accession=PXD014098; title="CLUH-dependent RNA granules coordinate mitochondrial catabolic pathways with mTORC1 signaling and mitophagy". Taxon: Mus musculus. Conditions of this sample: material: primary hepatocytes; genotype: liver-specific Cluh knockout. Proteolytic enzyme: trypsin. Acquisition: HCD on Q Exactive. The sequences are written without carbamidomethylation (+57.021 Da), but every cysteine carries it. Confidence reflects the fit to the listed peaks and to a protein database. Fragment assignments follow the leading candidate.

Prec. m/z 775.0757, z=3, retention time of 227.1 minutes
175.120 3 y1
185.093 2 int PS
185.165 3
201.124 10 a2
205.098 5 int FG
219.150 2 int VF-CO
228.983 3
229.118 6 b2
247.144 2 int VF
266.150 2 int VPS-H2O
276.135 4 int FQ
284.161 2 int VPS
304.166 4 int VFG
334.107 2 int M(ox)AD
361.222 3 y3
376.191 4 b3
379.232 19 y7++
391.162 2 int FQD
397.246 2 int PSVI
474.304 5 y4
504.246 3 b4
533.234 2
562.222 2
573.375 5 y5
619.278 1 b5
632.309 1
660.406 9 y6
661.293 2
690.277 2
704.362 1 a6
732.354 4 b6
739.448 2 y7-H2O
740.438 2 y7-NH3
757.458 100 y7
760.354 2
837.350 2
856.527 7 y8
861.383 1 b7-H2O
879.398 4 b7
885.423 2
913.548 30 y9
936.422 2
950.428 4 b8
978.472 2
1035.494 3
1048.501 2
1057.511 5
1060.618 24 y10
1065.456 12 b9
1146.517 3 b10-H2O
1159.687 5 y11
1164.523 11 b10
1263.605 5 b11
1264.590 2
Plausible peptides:
1. DLFQDLM(ox)ADVVFGVPSVIVSR (0.99)
Modified residues: oxidation on M7; Formula: C105H167N25O32S; Calculated mass: 2322.1930 Da; Mass error: +5.3 ppm; Share of listed intensity explained: 89%; Backbone bonds with an ion: 18 of 20; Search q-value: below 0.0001; Organism: Mus musculus; Observed mass: 2322.205 Da; Order not shown by the fragments: D1-L2, V19-S20